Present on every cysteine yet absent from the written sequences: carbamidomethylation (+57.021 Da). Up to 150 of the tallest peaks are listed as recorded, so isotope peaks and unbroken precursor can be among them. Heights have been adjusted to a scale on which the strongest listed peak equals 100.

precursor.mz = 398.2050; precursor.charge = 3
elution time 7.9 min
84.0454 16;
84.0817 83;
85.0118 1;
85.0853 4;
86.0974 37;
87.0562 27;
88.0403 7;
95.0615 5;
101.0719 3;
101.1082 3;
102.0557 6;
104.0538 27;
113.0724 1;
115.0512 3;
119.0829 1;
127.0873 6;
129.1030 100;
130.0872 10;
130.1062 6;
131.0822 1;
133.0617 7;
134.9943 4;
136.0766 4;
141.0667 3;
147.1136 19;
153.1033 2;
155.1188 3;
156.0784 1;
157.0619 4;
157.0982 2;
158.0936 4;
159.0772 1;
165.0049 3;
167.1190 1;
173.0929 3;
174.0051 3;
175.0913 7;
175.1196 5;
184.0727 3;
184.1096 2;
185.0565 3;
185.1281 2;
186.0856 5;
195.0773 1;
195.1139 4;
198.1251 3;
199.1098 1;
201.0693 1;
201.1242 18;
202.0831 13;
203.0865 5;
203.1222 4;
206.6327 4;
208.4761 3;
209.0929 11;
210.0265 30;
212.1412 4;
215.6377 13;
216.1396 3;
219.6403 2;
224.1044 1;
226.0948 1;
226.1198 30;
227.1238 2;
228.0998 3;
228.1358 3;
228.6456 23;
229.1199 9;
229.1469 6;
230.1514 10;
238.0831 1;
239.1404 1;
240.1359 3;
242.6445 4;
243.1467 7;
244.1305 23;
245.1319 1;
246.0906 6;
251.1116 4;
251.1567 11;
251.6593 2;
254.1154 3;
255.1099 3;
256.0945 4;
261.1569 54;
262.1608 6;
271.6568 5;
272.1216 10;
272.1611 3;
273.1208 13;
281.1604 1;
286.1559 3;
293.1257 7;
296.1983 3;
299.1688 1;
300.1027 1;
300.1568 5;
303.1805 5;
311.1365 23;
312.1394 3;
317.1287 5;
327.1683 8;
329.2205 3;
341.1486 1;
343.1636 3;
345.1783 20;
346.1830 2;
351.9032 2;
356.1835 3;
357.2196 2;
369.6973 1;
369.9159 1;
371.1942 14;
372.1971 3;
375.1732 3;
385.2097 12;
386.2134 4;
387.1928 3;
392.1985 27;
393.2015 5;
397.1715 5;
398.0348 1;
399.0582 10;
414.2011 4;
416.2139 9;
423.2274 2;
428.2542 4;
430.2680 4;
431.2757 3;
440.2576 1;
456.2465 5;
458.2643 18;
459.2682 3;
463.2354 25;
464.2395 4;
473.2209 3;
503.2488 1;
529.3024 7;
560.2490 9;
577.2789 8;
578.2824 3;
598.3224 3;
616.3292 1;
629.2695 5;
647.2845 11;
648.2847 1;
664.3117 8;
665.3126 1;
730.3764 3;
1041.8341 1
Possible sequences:
1) TKDLASNAMNK | 99%
PTMs: none; Monoisotopic mass: 1191.5918 Da; Precursor mass error: +1.2 ppm; Backbone bonds with an ion: 9 of 10; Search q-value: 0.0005; Measured neutral mass: 1191.593 Da; Order not shown by the fragments: T1-K2
Fragment annotation:
y1-H2O: 129.1030
imm K-NH3: 84.0817
y2: 261.1569
imm L/I: 86.0974
y3: 392.1985
imm N: 87.0562
imm M: 104.0538
y4: 463.2354
y2-NH3: 244.1305
b3: 345.1783
y1: 147.1136
b4: 458.2643
int ASN: 273.1208
y6-NH3: 647.2845
y1-NH3: 130.0872
b2: 230.1514
y5-NH3: 560.2490
y6: 664.3117
b3-H2O: 327.1683
y5: 577.2789
b5: 529.3024
imm D: 88.0403
y2-H2O: 243.1467
y1-H2O isotope: 130.1062
y2 isotope: 262.1608
int NAM: 317.1287
b6-NH3^2+: 300.1568
y3 isotope: 393.2015
imm K-NH3 isotope: 85.0853
y4 isotope: 464.2395
a4: 430.2680
int KDLA: 428.2542
b2-H2O: 212.1412
b4 isotope: 459.2682
y3-NH3: 375.1732
y5 isotope: 578.2824
b6-H2O: 598.3224
int LAS: 272.1611
imm K: 101.1082
b3^2+: 173.0929
int ASN-H2O: 255.1099
b7: 730.3764
b3 isotope: 346.1830
b4-H2O: 440.2576
y6-NH3 isotope: 648.2847
y6 isotope: 665.3126
b6: 616.3292
y2^2+: 131.0822
y2-NH3 isotope: 245.1319

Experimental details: The digesting enzyme was trypsin. The peptide ions were fragmented by HCD; the mass spectrometer was Q Exactive HF.